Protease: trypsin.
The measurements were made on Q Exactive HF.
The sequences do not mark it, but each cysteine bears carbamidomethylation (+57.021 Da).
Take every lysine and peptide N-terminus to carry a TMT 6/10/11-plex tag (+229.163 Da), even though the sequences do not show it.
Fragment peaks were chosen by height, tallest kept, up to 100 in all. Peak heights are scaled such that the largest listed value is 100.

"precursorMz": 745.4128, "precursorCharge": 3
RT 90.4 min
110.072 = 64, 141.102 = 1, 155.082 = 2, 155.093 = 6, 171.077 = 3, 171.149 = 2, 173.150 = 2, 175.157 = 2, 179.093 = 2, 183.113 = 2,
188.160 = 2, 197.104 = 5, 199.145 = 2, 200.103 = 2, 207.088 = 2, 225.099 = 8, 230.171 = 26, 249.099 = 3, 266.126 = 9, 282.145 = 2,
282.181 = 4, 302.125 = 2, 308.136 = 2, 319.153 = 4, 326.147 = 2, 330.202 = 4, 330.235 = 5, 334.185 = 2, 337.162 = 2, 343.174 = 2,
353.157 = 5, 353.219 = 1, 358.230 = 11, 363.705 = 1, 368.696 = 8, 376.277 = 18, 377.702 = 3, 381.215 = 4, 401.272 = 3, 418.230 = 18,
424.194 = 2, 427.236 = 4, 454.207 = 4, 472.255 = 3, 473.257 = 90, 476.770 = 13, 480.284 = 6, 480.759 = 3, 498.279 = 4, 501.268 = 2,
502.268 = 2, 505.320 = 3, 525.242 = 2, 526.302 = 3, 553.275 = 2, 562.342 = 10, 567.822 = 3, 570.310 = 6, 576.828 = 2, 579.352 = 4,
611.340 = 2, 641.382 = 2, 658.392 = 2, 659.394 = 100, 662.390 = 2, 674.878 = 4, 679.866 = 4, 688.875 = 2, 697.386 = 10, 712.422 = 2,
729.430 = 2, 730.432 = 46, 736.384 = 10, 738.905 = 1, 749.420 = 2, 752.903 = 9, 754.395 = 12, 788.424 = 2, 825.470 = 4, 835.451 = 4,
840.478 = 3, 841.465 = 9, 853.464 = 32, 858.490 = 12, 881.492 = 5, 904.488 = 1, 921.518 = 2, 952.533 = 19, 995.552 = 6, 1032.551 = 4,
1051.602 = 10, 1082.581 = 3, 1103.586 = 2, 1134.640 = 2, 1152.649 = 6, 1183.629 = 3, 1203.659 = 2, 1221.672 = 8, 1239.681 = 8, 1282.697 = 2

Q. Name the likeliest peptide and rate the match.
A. QDPPSVVVTSHQAPGEK
P(correct): 99%

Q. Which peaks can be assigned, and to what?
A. 110.07 [imm. H], 155.08 [internal PG], 171.15 [internal VV-28], 197.10 [internal SH-28], 199.15 [internal VV], 200.10 [internal QA], 207.09 [internal SH-18], 225.10 [internal SH], 230.17 [whole tag], 266.13 [internal HQ], 282.15 [internal PPS], 308.14 [internal TSH-18], 326.15 [internal TSH], 330.20 [y(4)^2], 330.24 [a(1)], 337.16 [internal HQA], 353.16 [internal SHQ], 358.23 [b(1)], 376.28 [y(1)], 381.22 [internal PPSV], 424.19 [internal SHQA], 454.21 [internal TSHQ], 473.26 [b(2)], 480.28 [internal PPSVV], 498.28 [y(7)^2], 505.32 [y(2)], 562.34 [y(3)], 570.31 [b(3)], 579.35 [internal PPSVVV], 641.38 [y(4)-18], 659.39 [y(4)], 679.87 [b(11)-18^2], 688.88 [b(11)^2], 712.42 [y(5)-18], 730.43 [y(5)], 736.38 [b(5)-18], 752.90 [b(12)^2], 754.40 [b(5)], 788.42 [b(13)^2], 825.47 [a(6)], 835.45 [b(6)-18], 840.48 [y(6)-18], 841.47 [y(6)-17], 853.46 [b(6)], 858.49 [y(6)], 881.49 [y(15)^2], 952.53 [b(7)], 995.55 [y(7)], 1051.60 [b(8)], 1082.58 [y(8)], 1134.64 [b(9)-18], 1152.65 [b(9)], 1183.63 [y(9)], 1221.67 [b(10)-18], 1239.68 [b(10)], 1282.70 [y(10)]

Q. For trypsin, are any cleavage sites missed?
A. None.

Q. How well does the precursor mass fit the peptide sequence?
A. m/z calculated: 745.4109. Resulting error: +2.6 ppm.

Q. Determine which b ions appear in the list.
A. b1, b2, b3, b5, b6, b7, b8, b9, b10, b11, b12 and b13.

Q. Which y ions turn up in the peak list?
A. y1, y2, y3, y4, y5, y6, y7, y8, y9, y10 and y15.